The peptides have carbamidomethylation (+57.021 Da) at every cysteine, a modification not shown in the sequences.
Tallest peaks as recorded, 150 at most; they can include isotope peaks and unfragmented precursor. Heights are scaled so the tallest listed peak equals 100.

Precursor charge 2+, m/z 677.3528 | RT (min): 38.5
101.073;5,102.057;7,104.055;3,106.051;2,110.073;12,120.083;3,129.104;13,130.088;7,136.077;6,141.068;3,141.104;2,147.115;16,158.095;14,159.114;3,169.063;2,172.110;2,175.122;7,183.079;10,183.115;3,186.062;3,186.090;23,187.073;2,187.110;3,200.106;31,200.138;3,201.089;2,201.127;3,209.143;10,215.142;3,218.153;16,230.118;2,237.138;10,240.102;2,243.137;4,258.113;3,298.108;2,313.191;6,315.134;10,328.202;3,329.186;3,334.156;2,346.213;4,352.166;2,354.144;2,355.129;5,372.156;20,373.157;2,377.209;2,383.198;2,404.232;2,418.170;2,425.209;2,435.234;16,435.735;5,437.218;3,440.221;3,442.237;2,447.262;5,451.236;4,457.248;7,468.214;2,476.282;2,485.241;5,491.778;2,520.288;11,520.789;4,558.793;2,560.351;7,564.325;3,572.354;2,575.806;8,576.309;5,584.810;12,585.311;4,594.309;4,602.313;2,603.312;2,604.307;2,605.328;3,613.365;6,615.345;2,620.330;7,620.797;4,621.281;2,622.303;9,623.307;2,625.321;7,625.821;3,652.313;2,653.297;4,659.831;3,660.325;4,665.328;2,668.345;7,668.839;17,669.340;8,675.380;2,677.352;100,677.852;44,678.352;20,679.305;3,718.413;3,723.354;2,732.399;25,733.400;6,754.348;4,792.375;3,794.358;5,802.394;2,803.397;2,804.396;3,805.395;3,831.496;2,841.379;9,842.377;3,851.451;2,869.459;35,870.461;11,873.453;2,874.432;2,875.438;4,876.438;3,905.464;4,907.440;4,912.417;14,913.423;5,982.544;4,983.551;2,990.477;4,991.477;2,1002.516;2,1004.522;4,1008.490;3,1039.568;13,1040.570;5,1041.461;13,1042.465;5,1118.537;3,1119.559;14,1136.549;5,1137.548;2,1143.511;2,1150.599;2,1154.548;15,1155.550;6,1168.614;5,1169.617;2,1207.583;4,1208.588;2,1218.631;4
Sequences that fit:
1. NAEGIHGDLTQAK	high, 99%
Chemical formula: C56H92N18O21
Calculated mass: 1352.6684 Da
Error: +16.7 ppm
Protein: DEAD-box ATP-dependent RNA helicase CshA (cshA, A0A2X0QDV6)
Protein positions: 266-278
Observed mass: 1352.691 Da
Peak labels:
677.352  precursor++
677.852  precursor++ iso1
869.459  y8
200.106  int(QA)
732.399  y7
186.090  b2
372.156  b4
678.352  precursor++ iso2
668.839  precursor-NH3++
218.153  y2
435.234  y8++
147.115  y1
158.095  a2
1039.568  y10
129.104  y1-H2O
110.073  Imm-H
584.810  y11++
520.288  y10++
870.461  y8 iso1
315.134  b3
183.079  int(AE-H2O)
622.303  b6
575.806  y11-H2O++
669.340  precursor-NH3++ iso1
130.088  y1-NH3
102.057  Imm-E
560.351  y5
620.330  y12++
668.345  precursor-H2O++
457.248  a5
733.400  y7 iso1
1040.570  y10 iso1
1168.614  y11
1136.549  b11
794.358  b8
447.262  y4
576.309  y11-H2O++ iso1
101.073  Imm-Q
355.129  b4-NH3
485.241  b5
435.735  y8++ iso1
982.544  y9
585.311  y11++ iso1
1207.583  b12
520.789  y10++ iso1
346.213  y3
907.440  b9
594.309  a6
990.477  b10-H2O
329.186  y3-NH3
258.113  int(AEG)
1008.490  b10
201.127  y2-NH3
1118.537  b11-H2O
437.218  int(EGIH)
328.202  y3-H2O
215.142  int(LT)
675.380  y6
1137.548  b11 iso1
298.108  b3-NH3
491.778  y9++
1208.588  b12 iso1
201.089  int(AE)
1169.617  y11 iso1
169.063  b2-NH3
851.451  y8-H2O
373.157  b4 iso1
187.073  int(EG)
991.477  b10-H2O iso1
468.214  b5-NH3
230.118  int(TQ)
172.110  int(QA-CO)
240.102  int(AEG-H2O)
623.307  b6 iso1
1150.599  y11-H2O
354.144  b4-H2O
983.551  y9 iso1

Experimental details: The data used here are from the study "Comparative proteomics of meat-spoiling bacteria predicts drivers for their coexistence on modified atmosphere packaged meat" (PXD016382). Experimental condition: material: bacterial cells; medium: meat simulation medium; time: exponential growth phase. The peptides result from digestion with trypsin. The mass spectrometer used was Q Exactive HF-X, with HCD as the fragmentation method.